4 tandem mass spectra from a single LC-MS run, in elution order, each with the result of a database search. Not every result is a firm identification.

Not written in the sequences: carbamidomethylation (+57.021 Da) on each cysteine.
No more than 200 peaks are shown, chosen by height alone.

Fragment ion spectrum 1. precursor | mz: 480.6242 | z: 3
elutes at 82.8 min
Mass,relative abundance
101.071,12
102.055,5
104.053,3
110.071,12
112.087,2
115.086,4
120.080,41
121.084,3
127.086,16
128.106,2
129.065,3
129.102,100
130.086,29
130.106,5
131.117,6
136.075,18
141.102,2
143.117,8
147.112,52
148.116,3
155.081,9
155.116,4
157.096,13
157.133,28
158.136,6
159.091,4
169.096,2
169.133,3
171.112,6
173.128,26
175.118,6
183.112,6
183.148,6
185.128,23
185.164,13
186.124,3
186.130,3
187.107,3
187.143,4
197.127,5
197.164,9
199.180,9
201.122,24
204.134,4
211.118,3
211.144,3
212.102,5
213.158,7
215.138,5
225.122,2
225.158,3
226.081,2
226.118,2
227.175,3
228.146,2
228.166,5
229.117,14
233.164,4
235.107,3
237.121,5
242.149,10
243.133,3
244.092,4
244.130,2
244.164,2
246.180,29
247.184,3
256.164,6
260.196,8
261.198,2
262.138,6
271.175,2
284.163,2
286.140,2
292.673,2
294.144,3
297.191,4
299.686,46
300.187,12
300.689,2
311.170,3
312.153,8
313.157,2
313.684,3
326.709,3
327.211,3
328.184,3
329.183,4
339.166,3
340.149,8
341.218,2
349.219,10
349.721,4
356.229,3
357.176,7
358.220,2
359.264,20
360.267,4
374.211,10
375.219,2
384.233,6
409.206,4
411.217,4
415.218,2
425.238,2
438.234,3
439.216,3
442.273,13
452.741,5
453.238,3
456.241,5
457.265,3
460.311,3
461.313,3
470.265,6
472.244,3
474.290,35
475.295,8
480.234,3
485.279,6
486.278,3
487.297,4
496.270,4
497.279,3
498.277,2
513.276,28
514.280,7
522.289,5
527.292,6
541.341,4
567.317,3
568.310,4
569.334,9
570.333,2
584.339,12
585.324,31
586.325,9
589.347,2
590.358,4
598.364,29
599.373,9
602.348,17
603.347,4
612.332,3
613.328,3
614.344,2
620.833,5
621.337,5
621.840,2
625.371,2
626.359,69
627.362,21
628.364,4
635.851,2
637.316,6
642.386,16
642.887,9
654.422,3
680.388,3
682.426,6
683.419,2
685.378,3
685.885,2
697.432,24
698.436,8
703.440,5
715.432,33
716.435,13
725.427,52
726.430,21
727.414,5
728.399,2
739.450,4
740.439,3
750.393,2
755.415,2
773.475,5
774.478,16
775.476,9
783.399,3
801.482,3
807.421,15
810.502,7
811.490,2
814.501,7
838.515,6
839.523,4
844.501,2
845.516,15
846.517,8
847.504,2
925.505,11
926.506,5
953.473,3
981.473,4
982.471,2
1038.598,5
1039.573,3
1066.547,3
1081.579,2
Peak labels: 147.11 is y1, 246.18 is y2, 359.26 is y3, 474.29 is y4, 602.35 is y5, 715.43 is y6, 358.22 is y6++, 814.50 is y7, 642.39 is y11++, 157.10 is b2, 384.23 is b4, 527.29 is b5, 626.36 is b6, 313.68 is b6++, 725.43 is b7, 838.52 is b8, 130.09 is y1-NH3, 457.27 is y4-NH3, 584.34 is y5-H2O, 585.32 is y5-NH3, 292.67 is y5-H2O++, 129.10 is a2, 598.36 is a6, 697.43 is a7, 143.12 is int(VA-CO), 171.11 is int(VA), 185.16 is int(VL-CO), 201.12 is int(DI-CO), 213.16 is int(VL), 215.14 is int(E[+14.0157]V-CO), 225.12 is int(E[+14.0157]V-H2O), 228.15 is int(AR), 229.12 is int(DI), 242.15 is int(LQ), 243.13 is int(E[+14.0157]V), 244.09 is int(QD), 327.21 is int(VAR), 328.18 is int(DIV), 341.22 is int(VLQ), 357.18 is int(LQD), 456.24 is int(VLQD), 101.07 is imm. Q, 112.09 is imm. R-NH3, 130.11 is a2 isotope, 148.12 is y1 isotope, 247.18 is y2 isotope, 360.27 is y3 isotope, 475.30 is y4 isotope, 586.33 is y5-NH3 isotope, 599.37 is a6 isotope, 603.35 is y5 isotope, 627.36 is b6 isotope, 628.36 is b6 2nd isotope, 642.89 is y11++ isotope, 698.44 is a7 isotope, 716.44 is y6 isotope, 726.43 is b7 isotope, 839.52 is b8 isotope
Assignment: GVARE[+14.0157]VVLQDIVK (prob. 75%); GVAR[+14.0157]EVVLQDIVK (prob. 15%)

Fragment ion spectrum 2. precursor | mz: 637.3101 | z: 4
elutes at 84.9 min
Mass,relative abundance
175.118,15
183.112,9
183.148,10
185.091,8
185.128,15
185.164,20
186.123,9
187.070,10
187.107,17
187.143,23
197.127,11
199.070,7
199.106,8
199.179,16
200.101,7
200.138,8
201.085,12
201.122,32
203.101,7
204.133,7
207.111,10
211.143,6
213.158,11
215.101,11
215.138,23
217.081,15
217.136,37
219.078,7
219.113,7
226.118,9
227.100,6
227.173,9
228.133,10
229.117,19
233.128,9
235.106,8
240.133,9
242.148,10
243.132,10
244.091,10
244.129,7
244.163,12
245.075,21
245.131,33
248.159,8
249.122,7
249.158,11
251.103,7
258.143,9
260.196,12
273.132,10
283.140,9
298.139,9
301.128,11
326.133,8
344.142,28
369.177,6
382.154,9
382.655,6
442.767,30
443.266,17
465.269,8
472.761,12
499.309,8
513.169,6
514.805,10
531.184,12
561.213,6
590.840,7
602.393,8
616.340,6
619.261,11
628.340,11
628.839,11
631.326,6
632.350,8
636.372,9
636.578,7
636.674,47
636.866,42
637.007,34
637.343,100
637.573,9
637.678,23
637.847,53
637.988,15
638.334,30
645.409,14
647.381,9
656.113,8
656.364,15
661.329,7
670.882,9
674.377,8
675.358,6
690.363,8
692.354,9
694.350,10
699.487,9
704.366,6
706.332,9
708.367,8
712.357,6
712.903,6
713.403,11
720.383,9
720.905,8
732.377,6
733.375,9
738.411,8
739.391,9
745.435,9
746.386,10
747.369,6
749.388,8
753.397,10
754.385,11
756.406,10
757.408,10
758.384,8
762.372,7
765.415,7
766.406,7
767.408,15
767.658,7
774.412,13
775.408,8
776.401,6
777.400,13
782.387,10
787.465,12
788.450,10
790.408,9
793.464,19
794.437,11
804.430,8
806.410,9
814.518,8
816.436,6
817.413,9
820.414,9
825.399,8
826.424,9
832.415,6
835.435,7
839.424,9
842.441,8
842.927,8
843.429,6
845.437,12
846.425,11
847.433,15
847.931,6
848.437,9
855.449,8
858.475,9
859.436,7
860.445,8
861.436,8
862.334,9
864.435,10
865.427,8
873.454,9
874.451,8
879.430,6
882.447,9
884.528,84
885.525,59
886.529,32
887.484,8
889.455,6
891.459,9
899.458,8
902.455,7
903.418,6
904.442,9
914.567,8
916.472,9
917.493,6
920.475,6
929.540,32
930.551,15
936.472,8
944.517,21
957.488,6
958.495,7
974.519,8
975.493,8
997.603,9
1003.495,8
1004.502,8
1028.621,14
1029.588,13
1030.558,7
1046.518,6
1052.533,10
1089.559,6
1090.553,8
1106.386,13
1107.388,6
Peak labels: 248.16 is y2, 602.39 is y5, 787.47 is y7, 884.53 is y8, 442.77 is y8++, 997.60 is y9, 499.31 is y9++, 670.88 is y12++, 842.44 is y15++, 531.18 is b4, 862.33 is b7, 1106.39 is b9, 513.17 is b4-H2O, 251.10 is a2, 443.27 is y8++ isotope, 885.53 is y8 isotope, 886.53 is y8 2nd isotope, 1107.39 is b9 isotope
Assignment: YDHDPYADQ[+0.9840]VEDVLPGQVVRTK via the M+1 peak (prob. 70%); YDHDPYADQVEDVLPGQVVRTK via the M+2 peak (prob. 5%)

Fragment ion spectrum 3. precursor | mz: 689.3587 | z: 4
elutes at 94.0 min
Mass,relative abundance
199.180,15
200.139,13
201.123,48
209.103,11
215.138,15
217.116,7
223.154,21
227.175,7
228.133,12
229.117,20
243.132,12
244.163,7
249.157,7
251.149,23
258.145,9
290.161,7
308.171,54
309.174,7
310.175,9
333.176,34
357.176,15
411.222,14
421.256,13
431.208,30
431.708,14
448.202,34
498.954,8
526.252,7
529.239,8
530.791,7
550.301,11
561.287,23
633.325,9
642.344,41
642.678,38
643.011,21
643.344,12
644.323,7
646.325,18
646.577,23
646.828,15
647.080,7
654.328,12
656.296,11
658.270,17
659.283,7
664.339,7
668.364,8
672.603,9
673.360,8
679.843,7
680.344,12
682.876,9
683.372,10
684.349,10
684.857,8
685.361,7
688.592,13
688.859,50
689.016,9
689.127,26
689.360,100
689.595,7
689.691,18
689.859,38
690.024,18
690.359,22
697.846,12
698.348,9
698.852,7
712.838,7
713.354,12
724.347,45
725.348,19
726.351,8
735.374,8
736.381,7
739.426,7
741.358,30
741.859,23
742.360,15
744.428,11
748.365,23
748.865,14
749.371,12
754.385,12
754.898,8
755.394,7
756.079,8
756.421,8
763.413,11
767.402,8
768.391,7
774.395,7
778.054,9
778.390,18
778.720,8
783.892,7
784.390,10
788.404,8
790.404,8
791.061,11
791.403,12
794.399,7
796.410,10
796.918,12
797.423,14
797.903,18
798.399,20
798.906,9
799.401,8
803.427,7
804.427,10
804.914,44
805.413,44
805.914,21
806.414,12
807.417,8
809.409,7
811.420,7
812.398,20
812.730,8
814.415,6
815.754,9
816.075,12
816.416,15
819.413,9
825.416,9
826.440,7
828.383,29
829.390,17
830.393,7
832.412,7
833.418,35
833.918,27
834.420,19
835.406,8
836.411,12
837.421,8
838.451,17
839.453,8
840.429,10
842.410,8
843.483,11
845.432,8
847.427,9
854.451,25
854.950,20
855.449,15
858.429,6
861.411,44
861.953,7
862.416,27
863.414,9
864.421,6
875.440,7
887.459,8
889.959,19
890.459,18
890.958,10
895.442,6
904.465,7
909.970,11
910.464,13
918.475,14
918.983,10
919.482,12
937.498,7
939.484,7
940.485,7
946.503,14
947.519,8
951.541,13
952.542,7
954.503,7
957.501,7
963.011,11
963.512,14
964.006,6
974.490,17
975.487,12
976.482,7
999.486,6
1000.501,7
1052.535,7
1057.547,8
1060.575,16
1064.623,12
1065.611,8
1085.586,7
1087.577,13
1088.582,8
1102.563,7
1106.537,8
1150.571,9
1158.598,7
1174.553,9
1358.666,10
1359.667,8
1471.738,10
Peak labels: 333.18 is y3, 448.20 is y4, 561.29 is y5, 724.35 is y6, 861.41 is y7, 431.21 is y7++, 974.49 is y8, 1087.58 is y9, 1158.60 is y10, 963.01 is y17++, 642.34 is y17+++, 778.05 is y20+++, 815.75 is y21+++, 646.33 is y22++++, 308.17 is b3, 421.26 is b4, 550.30 is b5, 713.35 is b6, 828.38 is b7, 741.36 is b13++, 797.90 is b14++, 833.42 is b15++, 889.96 is b16++, 946.50 is b17++, 258.15 is y2-H2O, 954.50 is y17-NH3++, 290.16 is b3-H2O, 937.50 is b17-H2O++, 685.36 is a6, 688.86 is prec++++, 529.24 is int(HYID), 654.33 is int(PNRTAN), 309.17 is b3 isotope, 431.71 is y7++ isotope, 642.68 is y17+++ isotope, 643.01 is y17+++ 2nd isotope, 643.34 is y17+++ 3rd isotope, 646.58 is y22++++ isotope, 646.83 is y22++++ 2nd isotope, 647.08 is y22++++ 3rd isotope, 725.35 is y6 isotope, 726.35 is y6 2nd isotope, 741.86 is b13++ isotope, 742.36 is b13++ 2nd isotope, 778.39 is y20+++ isotope, 778.72 is y20+++ 2nd isotope, 798.40 is b14++ isotope, 798.91 is b14++ 2nd isotope, 799.40 is b14++ 3rd isotope, 829.39 is b7 isotope, 830.39 is b7 2nd isotope, 833.92 is b15++ isotope, 834.42 is b15++ 2nd isotope, 862.42 is y7 isotope, 863.41 is y7 2nd isotope, 864.42 is y7 3rd isotope, 890.46 is b16++ isotope, 890.96 is b16++ 2nd isotope, 963.51 is y17++ isotope, 964.01 is y17++ 2nd isotope, 975.49 is y8 isotope, 1088.58 is y9 isotope
Assignment: VAHIEYDPNRTANIALLHYIDGEK via the M+2 peak (prob. 99%)

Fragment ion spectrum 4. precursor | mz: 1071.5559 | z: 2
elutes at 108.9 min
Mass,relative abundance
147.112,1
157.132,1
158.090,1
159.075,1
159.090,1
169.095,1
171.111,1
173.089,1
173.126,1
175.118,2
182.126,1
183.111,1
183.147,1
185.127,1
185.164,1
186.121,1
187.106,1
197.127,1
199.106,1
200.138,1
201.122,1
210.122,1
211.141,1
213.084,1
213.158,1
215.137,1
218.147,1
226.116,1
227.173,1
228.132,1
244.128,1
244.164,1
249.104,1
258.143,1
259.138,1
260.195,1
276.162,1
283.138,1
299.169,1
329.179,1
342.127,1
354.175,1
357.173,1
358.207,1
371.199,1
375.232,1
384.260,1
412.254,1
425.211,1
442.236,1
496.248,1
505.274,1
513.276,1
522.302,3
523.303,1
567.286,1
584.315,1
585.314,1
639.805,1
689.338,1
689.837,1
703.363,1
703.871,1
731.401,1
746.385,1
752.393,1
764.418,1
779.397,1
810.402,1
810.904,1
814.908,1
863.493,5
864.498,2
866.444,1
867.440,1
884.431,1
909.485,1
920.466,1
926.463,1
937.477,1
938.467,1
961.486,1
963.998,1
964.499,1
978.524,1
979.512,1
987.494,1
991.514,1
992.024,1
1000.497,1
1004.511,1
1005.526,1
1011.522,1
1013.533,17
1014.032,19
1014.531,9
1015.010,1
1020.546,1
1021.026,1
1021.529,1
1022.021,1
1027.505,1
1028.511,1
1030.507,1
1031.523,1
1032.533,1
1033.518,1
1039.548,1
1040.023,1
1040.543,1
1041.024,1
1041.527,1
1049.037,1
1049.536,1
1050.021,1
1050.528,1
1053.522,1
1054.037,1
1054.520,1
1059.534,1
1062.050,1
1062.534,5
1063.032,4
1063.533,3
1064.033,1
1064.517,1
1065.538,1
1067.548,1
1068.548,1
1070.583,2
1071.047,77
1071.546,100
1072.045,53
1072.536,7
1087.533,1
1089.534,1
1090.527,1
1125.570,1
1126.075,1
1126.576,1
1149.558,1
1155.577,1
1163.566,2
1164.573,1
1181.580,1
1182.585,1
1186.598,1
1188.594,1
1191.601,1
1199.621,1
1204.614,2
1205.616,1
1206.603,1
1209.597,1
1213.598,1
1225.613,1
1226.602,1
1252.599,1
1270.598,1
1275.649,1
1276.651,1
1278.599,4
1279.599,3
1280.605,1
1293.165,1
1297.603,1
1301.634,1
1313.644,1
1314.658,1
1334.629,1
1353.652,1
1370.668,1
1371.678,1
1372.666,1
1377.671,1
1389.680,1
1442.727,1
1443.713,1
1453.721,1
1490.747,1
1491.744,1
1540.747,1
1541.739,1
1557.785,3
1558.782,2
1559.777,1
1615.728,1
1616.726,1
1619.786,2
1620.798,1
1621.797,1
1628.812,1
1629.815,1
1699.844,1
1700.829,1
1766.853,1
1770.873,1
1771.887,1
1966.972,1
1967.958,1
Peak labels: 175.12 is y1, 276.16 is y2, 375.23 is y3, 522.30 is y4, 764.42 is y6, 863.49 is y7, 978.52 is y8, 1204.61 is y10, 1275.65 is y11, 1389.68 is y12, 1557.79 is y14, 779.40 is y14++, 1628.81 is y15, 814.91 is y15++, 1699.84 is y16, 1770.87 is y17, 964.00 is y18++, 1013.53 is y19++, 371.20 is b3, 442.24 is b4, 513.28 is b5, 584.32 is b6, 752.39 is b8, 866.44 is b9, 937.48 is b10, 1163.57 is b12, 1278.60 is b13, 639.81 is b13++, 1377.67 is b14, 689.34 is b14++, 1490.75 is b15, 1619.79 is b16, 810.40 is b16++, 1766.85 is b17, 1966.97 is b19, 158.09 is y1-NH3, 259.14 is y2-NH3, 358.21 is y3-NH3, 505.27 is y4-NH3, 961.49 is y8-NH3, 1089.53 is y9-H2O, 1186.60 is y10-H2O, 1372.67 is y12-NH3, 1442.73 is y13-H2O, 1540.75 is y14-NH3, 1004.51 is y19-H2O++, 354.18 is b3-NH3, 425.21 is b4-NH3, 496.25 is b5-NH3, 567.29 is b6-NH3, 920.47 is b10-NH3, 187.11 is a2, 909.49 is a10, 1062.05 is prec-H2O++, 1062.53 is prec-NH3++, 1071.05 is prec++, 169.10 is int(AP), 173.13 is int(VT-CO), 183.11 is int(VT-H2O), 185.16 is int(VI-CO), 201.12 is int(VT), 213.16 is int(VI), 283.14 is int(PAN), 342.13 is int(PED), 523.30 is y4 isotope, 585.31 is b6 isotope, 689.84 is b14++ isotope, 810.90 is b16++ isotope, 864.50 is y7 isotope, 867.44 is b9 isotope, 964.50 is y18++ isotope, 1014.03 is y19++ isotope, 1014.53 is y19++ 2nd isotope, 1063.03 is prec-NH3++ isotope, 1063.53 is prec-NH3++ 2nd isotope, 1064.03 is prec-NH3++ 3rd isotope, 1071.55 is prec++ isotope, 1072.05 is prec++ 2nd isotope, 1164.57 is b12 isotope, 1205.62 is y10 isotope, 1276.65 is y11 isotope, 1279.60 is b13 isotope, 1280.61 is b13 2nd isotope, 1491.74 is b15 isotope, 1541.74 is y14-NH3 isotope, 1558.78 is y14 isotope, 1559.78 is y14 2nd isotope, 1620.80 is b16 isotope, 1621.80 is b16 2nd isotope, 1629.82 is y15 isotope, 1771.89 is y17 isotope
Assignment: DVRAAAPANAPEDVIEFVTR via the M+1 peak (prob. 99%)

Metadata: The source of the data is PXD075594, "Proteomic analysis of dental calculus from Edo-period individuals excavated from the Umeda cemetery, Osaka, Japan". Palaeoproteomic analysis of dental calculus from premodern commoners buried in an urban cemetery, used to identify dietary proteins and assess the accessibility of food items. Calculus from each individual was extracted separately, and EDTA and pellet fractions were analysed by LC-MS/MS alongside bone collagen stable isotope analysis. The sample: organism: Homo sapiens; material: dental calculus (archaeological). Cleavage enzyme: trypsin. Spectra were acquired by HCD fragmentation; the instrument was Q Exactive Plus.